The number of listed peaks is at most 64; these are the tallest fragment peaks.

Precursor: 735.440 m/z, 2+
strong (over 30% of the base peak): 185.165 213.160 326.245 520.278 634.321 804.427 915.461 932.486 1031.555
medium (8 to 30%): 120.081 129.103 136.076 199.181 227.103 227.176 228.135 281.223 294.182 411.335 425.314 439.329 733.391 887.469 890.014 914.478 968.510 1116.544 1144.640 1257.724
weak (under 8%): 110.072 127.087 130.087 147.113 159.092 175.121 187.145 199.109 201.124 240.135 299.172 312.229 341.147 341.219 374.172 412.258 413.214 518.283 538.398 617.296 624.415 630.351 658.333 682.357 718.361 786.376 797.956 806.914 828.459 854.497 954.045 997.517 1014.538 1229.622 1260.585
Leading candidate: LVLLVQAVNPEFK - 0.99
Protein: Histidine--tRNA ligase (hisS, A0AB37VKT9); Position in protein: 312-324
Fragment annotation: 120.08 (Imm-F); 129.10 (y1-H2O); 130.09 (y1-NH3); 147.11 (y1); 185.17 (a2); 199.11 (int PE-CO); 199.18 (int LL-CO); 213.16 (b2); 227.10 (int PE); 227.18 (int LL); 228.14 (int VQ); 294.18 (y2); 299.17 (int VQA); 326.25 (b3); 341.15 (int NPE); 341.22 (int LVQ); 374.17 (int PEF); 411.34 (a4); 412.26 (int LVQA); 413.21 (int QAVN); 425.31 (int VLLV); 439.33 (b4); 520.28 (y4); 538.40 (b5); 617.30 (y5-NH3); 634.32 (y5); 733.39 (y6); 804.43 (y7); 914.48 (y8-H2O); 915.46 (y8-NH3); 932.49 (y8); 1014.54 (y9-NH3); 1031.56 (y9); 1144.64 (y10); 1257.72 (y11)

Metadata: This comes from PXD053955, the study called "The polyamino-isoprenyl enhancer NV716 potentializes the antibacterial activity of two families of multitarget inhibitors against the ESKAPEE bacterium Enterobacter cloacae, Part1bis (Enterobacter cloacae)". The specimen is from Enterobacter cloacae. Sample details: strain: ATCC 23355; material: cell lysate; extract: streptavidin enrichment of click-labelled proteins. The protease here was trypsin. Mass spectrometer used: Q Exactive Plus. The software merged each recognised isotope cluster into one peak at charge 1.